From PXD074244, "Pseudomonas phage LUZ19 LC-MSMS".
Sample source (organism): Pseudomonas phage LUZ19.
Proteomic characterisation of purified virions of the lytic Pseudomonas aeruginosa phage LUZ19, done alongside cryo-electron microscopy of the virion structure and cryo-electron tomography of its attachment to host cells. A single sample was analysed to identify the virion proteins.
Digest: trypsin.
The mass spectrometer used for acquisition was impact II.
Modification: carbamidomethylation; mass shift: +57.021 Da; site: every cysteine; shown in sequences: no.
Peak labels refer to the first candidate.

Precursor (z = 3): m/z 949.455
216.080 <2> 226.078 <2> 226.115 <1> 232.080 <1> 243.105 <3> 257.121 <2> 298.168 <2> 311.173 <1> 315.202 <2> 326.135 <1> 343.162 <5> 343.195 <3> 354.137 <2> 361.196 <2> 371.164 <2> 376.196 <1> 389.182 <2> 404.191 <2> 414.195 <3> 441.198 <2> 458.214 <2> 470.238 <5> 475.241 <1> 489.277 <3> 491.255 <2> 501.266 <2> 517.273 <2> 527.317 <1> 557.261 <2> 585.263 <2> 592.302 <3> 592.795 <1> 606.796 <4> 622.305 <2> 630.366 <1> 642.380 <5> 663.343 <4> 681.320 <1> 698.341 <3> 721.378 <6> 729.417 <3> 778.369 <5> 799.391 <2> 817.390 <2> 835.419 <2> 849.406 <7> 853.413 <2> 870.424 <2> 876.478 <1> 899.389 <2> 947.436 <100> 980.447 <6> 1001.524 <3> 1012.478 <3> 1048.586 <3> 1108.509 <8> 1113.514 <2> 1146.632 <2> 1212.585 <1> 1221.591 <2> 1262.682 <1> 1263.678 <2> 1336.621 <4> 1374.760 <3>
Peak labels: [(1108.509, "y12"), (849.406, "y9"), (980.447, "y10"), (778.369, "y8"), (343.162, "QVD internal"), (470.238, "b4"), (663.343, "y7"), (1336.621, "y14"), (698.341, "b6"), (592.302, "y6"), (414.195, "AENV internal"), (243.105, "b2"), (371.164, "b3"), (585.263, "b5"), (870.424, "b8"), (354.137, "b3-NH3"), (1113.514, "b10"), (226.078, "b2-NH3"), (799.391, "b7"), (1221.591, "y13"), (853.413, "b8-NH3"), (491.255, "y5"), (1212.585, "b11"), (681.320, "b6-NH3")]
ID: NQQVDLTAENVAQVDLGAMADATGTGTR - firm
Cleavages seen: 18 of 27
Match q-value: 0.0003
Protein: Uncharacterized protein gp29 (gp29, A9J7B2)
Taxon: Pseudomonas phage
Order not fixed by the main ion series: N1-Q2, E9-N10, A12-V14, G17-A18, G24-R28